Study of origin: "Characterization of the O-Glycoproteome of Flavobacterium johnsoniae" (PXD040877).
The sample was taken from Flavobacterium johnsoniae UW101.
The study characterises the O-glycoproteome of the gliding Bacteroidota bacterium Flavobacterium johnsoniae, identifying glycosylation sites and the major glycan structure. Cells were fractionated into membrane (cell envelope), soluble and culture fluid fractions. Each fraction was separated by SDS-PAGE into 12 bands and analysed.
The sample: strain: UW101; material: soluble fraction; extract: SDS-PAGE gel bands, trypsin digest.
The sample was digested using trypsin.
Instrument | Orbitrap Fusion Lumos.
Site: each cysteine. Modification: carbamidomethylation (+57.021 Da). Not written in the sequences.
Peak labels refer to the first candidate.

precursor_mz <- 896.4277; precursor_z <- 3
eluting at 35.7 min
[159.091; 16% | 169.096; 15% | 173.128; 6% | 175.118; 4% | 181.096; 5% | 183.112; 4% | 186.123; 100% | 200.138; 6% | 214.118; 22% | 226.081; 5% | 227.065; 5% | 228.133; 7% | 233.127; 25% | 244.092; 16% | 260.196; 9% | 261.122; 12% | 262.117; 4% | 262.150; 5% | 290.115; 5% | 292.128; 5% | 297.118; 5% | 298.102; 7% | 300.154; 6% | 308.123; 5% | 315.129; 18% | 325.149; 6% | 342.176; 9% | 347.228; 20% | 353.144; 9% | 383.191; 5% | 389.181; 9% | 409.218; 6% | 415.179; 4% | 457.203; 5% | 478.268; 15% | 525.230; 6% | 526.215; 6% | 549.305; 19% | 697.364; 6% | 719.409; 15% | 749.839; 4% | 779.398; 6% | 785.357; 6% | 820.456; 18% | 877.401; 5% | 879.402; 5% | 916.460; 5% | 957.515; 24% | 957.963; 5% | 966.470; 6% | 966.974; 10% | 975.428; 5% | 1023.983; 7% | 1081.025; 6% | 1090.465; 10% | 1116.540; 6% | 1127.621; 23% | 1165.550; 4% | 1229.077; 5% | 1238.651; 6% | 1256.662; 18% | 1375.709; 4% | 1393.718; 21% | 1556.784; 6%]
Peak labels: 260.196 = y2 +LK | 347.228 = y3 +S | 478.268 = y4 +M | 549.305 = y5 +A | 719.409 = y7 +GI | 820.456 = y8 +T | 957.515 = y9 +H | 1127.621 = y11 +GI | 1256.662 = y12 +E | 1393.718 = y13 +H | 697.364 = y13++ | 1556.784 = y14 +Y | 966.470 = y17++ +FNN | 1023.983 = y18++ +D | 214.118 = b2 +NV | 342.176 = b3 +Q | 457.203 = b4 +D | 1238.651 = y12-H2O | 1375.709 = y13-H2O | 957.963 = y17-NH3++ | 1229.077 = y22-NH3++ | 325.149 = b3-NH3 | 186.123 = a2 | 200.138 = internal VQ-CO | 228.133 = internal VQ | 244.092 = internal QD | 262.117 = internal FN | 290.115 = internal AMS | 300.154 = internal DAL | 315.129 = internal QDA | 409.218 = internal GIHT | 415.179 = internal DALD | 966.974 = y17++ isotope
Leading candidate: NVQDALDFNNYHEGIHTGIAMSLK 99%
Mods: none
Calculated monoisotopic mass: 2686.2809 Da
Intensity explained: 67%
Bond coverage: 16 of 23
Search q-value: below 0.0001
Protein: DinB-like domain-containing protein (Fjoh_0739, A5FM01)
Residues the ladder does not order: N1-V2, A5-L6, F8-N10, G14-I15, G18-I19, L23-K24